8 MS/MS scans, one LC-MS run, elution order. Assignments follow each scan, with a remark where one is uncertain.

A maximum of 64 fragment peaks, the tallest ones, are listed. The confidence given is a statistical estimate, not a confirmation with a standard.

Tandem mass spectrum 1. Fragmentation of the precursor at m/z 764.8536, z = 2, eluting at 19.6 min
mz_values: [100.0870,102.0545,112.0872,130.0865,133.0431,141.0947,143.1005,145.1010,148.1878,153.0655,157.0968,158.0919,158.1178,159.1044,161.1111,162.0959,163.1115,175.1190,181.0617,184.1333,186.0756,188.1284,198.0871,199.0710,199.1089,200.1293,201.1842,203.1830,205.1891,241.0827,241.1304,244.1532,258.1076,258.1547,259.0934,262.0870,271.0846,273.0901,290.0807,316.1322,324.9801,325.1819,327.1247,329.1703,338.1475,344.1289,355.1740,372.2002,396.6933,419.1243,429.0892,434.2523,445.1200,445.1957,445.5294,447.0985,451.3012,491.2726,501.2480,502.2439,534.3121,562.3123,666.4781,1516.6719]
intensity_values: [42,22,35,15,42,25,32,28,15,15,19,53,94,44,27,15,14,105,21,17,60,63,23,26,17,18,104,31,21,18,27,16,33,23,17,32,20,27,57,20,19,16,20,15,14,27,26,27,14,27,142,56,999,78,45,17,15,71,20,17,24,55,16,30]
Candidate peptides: unassigned

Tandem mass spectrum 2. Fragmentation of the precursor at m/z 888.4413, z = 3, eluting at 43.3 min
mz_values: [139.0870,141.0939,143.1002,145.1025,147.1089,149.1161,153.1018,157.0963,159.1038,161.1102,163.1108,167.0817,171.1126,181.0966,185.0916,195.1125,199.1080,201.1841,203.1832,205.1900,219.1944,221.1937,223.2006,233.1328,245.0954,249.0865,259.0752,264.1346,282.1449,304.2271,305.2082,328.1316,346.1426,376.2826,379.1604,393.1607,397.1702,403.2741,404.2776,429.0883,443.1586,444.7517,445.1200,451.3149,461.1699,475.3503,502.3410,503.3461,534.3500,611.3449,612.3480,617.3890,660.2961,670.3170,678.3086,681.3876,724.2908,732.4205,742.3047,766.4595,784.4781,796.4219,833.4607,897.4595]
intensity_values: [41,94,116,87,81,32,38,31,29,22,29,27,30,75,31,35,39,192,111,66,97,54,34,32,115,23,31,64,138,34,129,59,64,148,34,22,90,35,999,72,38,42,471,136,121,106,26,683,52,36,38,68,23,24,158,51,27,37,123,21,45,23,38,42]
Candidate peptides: unknown

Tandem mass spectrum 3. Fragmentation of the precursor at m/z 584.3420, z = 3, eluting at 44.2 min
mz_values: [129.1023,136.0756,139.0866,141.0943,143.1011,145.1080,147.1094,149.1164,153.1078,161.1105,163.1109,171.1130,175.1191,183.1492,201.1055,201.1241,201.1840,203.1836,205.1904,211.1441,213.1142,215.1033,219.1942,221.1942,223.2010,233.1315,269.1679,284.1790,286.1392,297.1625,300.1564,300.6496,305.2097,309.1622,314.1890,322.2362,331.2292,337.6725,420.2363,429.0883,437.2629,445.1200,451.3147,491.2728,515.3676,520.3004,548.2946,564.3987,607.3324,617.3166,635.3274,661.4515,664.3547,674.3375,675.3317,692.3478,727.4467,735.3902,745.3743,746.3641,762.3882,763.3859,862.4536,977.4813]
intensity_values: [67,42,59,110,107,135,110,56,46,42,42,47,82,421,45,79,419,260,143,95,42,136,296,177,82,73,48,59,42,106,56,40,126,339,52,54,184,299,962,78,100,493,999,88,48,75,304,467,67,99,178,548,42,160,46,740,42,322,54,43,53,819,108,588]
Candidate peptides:
  [iTRAQ8plex]-DQSGAVDLPLK[iTRAQ8plex] (very high)
Elemental formula: C63[13C]14H131N19[15N]2O24; Intensity explained: 63%; Stretches of unproven order: none
Fragment annotation: y(1) (451.3147); b(1) (420.2363); b(5) (763.3859); b(4) (692.3478); b(7) (977.4813); y(3) (661.4515); y(2) (564.3987); internal-LP-CO (183.1492); a(5) (735.3902); b(2) (548.2946); y(3)++ (331.2292); b(3) (635.3274); b(4)-H2O (674.3375); internal-VD (215.1033); tag ion (305.2097); b(6) (862.4536); b(3)-H2O (617.3166); internal-LP (211.1441); a(2) (520.3004); a(3) (607.3324); b(5)-H2O (745.3743); internal-AV (171.1130); b(4)-H2O isotope (675.3317); b(5)-NH3 (746.3641); internal-AVD (286.1392); a(4) (664.3547)

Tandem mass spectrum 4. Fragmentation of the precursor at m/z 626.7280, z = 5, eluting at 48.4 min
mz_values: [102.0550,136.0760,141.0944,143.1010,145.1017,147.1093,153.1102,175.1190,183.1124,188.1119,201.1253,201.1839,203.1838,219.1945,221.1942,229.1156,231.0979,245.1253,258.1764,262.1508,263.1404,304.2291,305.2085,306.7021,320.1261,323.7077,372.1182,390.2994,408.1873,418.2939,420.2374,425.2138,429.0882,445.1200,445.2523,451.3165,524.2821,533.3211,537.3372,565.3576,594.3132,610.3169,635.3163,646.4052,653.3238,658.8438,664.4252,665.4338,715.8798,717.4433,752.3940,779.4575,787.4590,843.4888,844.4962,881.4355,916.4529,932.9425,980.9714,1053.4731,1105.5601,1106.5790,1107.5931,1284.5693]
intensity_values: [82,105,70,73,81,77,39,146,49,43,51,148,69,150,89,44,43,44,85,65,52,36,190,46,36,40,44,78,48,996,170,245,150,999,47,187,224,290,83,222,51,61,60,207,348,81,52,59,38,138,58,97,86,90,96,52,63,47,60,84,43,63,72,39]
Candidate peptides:
  [iTRAQ8plex]-LPPPADYNK[iTRAQ8plex]EITEGDEVEVYSR (high)
Elemental formula: C125[13C]14H217N33[15N]2O46; Intensity explained: 35%; Protein: FMR1 autosomal homolog 2 (Fxr2, A0A8J8YNR6); Stretches of unproven order: P2-D15
Fragment annotation: b(1) (418.2939); y(5) (653.3238); y(3) (425.2138); y(4) (524.2821); tag ion (305.2085); y(1) (175.1190); Y immonium (136.0760); E immonium (102.0550); a(1) (390.2994); y(2) (262.1508); y(5)-H2O (635.3163); y(6) (752.3940); y(7) (881.4355); y(3)-NH3 (408.1873); y(2)-NH3 (245.1253)

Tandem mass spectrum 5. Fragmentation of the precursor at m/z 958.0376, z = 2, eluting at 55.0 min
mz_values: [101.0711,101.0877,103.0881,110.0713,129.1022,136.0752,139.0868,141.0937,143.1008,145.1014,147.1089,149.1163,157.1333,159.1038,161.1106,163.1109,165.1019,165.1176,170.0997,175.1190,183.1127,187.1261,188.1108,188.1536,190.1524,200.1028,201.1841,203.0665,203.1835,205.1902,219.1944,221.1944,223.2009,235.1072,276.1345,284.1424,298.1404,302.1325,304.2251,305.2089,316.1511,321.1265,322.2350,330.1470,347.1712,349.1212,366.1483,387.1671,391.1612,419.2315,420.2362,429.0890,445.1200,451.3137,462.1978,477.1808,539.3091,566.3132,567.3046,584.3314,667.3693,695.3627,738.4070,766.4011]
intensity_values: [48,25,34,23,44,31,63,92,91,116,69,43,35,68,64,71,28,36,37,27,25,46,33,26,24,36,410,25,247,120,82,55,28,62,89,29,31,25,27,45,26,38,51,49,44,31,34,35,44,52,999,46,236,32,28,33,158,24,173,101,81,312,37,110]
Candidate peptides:
  [iTRAQ8plex]-DFQAISDVIGNK[iTRAQ8plex] (high)
Elemental formula: C71[13C]14H139N21[15N]2O26; Intensity explained: 40%; Stretches of unproven order: I5-N11
Fragment annotation: b(1) (420.2362); b(3) (695.3627); b(2) (567.3046); a(2) (539.3091); b(4) (766.4011); a(3) (667.3693); Q immonium (101.0711); tag ion (305.2089); internal-FQA (347.1712); a(4) (738.4070); y(1) (451.3137); internal-ISD-H2O (298.1404); internal-ISD (316.1511); internal-SDV (302.1325)

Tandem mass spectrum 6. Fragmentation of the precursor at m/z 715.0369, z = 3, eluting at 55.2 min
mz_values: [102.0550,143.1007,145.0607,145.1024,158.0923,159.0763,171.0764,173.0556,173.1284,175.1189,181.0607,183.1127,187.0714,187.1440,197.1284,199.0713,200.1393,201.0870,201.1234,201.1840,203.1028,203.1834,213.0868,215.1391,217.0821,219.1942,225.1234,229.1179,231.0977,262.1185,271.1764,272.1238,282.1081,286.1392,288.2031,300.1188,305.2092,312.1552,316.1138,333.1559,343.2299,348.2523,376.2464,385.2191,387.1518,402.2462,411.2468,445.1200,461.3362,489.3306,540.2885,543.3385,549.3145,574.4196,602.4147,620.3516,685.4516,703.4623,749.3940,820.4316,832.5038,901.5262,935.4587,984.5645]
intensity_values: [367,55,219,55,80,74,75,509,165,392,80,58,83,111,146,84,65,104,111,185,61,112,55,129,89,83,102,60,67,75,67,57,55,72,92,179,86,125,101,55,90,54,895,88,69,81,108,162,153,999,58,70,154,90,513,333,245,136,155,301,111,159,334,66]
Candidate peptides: unassigned

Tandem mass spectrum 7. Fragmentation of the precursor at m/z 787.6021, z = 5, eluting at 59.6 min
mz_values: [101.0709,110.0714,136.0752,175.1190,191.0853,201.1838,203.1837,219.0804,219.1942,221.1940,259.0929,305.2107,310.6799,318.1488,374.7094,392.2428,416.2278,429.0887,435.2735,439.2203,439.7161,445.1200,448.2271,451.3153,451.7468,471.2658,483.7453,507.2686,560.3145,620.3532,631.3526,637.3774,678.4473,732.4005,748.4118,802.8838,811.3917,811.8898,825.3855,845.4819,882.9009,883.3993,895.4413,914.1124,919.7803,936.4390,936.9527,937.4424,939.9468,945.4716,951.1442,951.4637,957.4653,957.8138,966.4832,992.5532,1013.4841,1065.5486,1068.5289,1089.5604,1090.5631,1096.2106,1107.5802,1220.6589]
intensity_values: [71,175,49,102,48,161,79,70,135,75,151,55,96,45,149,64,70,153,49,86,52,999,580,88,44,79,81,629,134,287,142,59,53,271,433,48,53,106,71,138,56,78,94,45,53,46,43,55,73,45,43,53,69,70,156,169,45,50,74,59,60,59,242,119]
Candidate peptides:
  [iTRAQ8plex]-SDLQM[Oxidation]AVLSFEK[iTRAQ8plex]DDDSNGHIDFITAASNLR (very high)
Elemental formula: C155[13C]14H269N45[15N]2O58S; Intensity explained: 46%; Protein: Ubiquitin-like modifier activating enzyme 6 (Uba6, A0ABK0LTY5); Stretches of unproven order: L8-H19, A26-L29
Fragment annotation: b(2) (507.2686); b(4) (748.4118); b(3) (620.3532); y(7) (732.4005); y(10) (1107.5802); H immonium (110.0714); y(9) (992.5532); b(6) (966.4832); y(6) (631.3526); y(8) (845.4819); y(5) (560.3145); y(11) (1220.6589); y(1) (175.1190); b(5) (895.4413); y(4)-H2O (471.2658); Q immonium (101.0709); internal-M[Oxidation]A (219.0804); b(1) (392.2428); y(10)-NH3 (1090.5631); y(10)-H2O (1089.5604); tag ion (305.2107); b(7) (1065.5486); internal-M[Oxidation]A-CO (191.0853); internal-M[Oxidation]AV (318.1488)

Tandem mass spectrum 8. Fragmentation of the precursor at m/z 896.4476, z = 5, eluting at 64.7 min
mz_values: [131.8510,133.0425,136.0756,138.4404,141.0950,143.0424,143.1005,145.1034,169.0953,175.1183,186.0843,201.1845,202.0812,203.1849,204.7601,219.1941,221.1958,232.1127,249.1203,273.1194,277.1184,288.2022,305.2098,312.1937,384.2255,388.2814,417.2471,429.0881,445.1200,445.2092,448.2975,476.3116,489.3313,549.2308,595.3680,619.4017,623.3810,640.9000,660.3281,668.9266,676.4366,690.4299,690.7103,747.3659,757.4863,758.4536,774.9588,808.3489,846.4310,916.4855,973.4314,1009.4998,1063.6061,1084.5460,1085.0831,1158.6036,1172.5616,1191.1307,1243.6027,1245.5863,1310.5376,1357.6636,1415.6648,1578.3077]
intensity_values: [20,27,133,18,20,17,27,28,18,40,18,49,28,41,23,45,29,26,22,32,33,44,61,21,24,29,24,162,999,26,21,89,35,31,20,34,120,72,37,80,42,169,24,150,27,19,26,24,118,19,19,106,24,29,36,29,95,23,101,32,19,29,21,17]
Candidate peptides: unidentified

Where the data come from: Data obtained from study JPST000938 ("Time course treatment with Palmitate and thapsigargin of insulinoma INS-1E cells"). Sample source (organism): Rattus rattus. Protease: trypsin. Instrument used: LTQ Orbitrap Velos. Fragmentation used: HCD.